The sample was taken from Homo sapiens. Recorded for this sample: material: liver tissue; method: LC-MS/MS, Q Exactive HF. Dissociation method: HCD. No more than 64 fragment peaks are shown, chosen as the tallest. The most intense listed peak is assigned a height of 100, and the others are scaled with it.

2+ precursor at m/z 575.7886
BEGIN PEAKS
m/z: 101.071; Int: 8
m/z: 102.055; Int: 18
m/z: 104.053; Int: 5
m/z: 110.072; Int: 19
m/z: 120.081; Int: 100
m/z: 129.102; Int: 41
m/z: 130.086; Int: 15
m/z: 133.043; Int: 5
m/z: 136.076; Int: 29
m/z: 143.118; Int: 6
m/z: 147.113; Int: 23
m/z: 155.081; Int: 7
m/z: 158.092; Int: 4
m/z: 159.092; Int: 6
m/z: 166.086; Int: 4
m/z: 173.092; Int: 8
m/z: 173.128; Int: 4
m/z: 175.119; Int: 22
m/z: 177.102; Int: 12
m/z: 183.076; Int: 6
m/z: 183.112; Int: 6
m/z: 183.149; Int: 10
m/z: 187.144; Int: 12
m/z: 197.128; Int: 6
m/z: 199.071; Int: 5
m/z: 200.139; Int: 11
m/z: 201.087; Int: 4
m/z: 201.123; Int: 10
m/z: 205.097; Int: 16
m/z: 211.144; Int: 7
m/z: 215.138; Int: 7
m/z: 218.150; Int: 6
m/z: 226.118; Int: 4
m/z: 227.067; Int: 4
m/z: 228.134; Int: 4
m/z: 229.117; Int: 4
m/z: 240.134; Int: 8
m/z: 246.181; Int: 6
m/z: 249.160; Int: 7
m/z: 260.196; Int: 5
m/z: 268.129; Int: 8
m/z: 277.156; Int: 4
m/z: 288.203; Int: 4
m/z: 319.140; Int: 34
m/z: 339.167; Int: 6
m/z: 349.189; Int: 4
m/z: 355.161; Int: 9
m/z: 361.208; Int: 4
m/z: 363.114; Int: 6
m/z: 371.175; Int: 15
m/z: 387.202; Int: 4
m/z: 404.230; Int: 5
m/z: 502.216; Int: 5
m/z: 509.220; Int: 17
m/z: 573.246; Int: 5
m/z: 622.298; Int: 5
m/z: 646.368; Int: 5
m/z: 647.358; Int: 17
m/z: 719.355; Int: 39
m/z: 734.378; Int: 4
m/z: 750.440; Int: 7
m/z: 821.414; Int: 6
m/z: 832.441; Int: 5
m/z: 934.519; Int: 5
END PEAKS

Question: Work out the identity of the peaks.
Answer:
- F immonium, 120.081
- y1-18, 129.102
- y6, 719.355
- b3, 319.140
- y1, 147.113
- y4, 509.220
- b2, 205.097
- internal PIC(cam), 371.175
- y1-17, 130.086
- a2, 177.102
- y2-18, 200.139
- internal LP-28, 183.149
- y2-17, 201.123
- internal LP, 211.144
- y2, 218.150
- internal C(cam)MA, 363.114
- y7, 832.441
- M immonium, 104.053
- y5, 622.298
- internal PIC(cam)M, 502.216
- C(cam) immonium, 133.043
- internal NL, 228.134
- y3, 349.189

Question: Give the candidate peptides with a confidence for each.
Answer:
1. FGNLPIC(cam)MAK: almost certain